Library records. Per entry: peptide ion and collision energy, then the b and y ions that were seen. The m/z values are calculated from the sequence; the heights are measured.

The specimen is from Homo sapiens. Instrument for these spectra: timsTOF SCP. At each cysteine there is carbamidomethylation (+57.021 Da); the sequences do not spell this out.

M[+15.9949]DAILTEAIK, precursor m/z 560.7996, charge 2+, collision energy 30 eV
263.070;875 (b2)
331.234;626 (y3)
334.107;621 (b3)
447.191;464 (b4)
460.277;491 (y4)
560.275;551 (b5)
561.324;999 (y5)
674.408;950 (y6)
787.492;427 (y7)
790.365;97 (b7)
858.529;804 (y8)
973.556;194 (y9)

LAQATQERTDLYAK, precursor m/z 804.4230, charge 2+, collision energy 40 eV
381.213;856 (y3)
384.224;604 (b4)
494.297;999 (y4)
710.372;615 (y6)
866.473;538 (y7)
995.516;900 (y8)
1114.549;230 (b10)
1227.633;373 (b11)

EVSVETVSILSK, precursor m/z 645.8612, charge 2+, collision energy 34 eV
234.145;533 (y2)
316.150;373 (b3)
347.229;999 (y3)
415.219;430 (b4)
460.313;539 (y4)
544.261;476 (b5)
547.345;740 (y5)
645.309;554 (b6)
646.413;626 (y6)
747.461;694 (y7)
831.409;507 (b8)
876.504;854 (y8)
975.572;259 (y9)
1062.604;575 (y10)